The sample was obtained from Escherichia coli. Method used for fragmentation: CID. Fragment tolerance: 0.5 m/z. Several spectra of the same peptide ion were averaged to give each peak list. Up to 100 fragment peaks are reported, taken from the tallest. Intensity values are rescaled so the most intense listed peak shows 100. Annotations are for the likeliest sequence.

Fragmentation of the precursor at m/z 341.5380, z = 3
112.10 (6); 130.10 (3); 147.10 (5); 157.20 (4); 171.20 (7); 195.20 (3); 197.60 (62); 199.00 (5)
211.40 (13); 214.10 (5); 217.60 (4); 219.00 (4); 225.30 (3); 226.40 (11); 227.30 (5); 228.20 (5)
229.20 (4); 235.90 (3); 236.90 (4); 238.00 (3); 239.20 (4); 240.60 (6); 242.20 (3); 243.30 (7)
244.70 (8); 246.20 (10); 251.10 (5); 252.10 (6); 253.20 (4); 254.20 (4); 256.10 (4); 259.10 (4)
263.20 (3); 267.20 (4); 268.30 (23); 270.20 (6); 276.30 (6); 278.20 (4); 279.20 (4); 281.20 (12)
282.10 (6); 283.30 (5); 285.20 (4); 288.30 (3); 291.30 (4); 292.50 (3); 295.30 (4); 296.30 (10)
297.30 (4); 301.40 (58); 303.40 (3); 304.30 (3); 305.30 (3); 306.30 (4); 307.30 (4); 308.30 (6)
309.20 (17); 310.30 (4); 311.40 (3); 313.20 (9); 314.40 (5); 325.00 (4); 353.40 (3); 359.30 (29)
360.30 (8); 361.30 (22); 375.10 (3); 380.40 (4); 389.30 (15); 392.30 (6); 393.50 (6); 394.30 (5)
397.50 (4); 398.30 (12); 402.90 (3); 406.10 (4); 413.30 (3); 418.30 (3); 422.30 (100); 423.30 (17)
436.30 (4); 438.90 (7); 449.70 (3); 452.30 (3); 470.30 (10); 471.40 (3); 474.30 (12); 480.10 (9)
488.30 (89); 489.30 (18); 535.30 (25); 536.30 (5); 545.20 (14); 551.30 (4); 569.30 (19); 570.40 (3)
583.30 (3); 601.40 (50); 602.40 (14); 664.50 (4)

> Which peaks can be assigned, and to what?
147.10 = y1 +K; 246.20 = y2 +V; 359.30 = y3 +L; 488.30 = y4 +E; 601.40 = y5 +I; 301.40 = y5^2+; 252.10 = b2 +HN; 309.20 = b3 +G; 422.30 = b4 +I; 535.30 = b5 +I; 268.30 = b5^2+; 389.30 = b7^2+ +EL; 470.30 = y4-H2O; 281.20 = a3; 360.30 = y3 isotope; 423.30 = b4 isotope; 471.40 = y4-H2O isotope; 489.30 = y4 isotope; 536.30 = b5 isotope; 602.40 = y5 isotope

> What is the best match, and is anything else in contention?
HNGIIELVK
Reliability: very strong
Other possibilities: none

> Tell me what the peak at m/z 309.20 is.
Peak m/z 309.20 -> b3: the first 3 residues (HNG), charge 1+.

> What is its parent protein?
Glycerol-3-phosphate regulon repressor (glpR, P0ACL0), residues 7 to 15.

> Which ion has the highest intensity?
The peak at m/z 422.30 comes from b4, that is, the first 4 residues (HNGI), charge 1+.

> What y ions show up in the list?
y1, y2, y3, y4 and y5.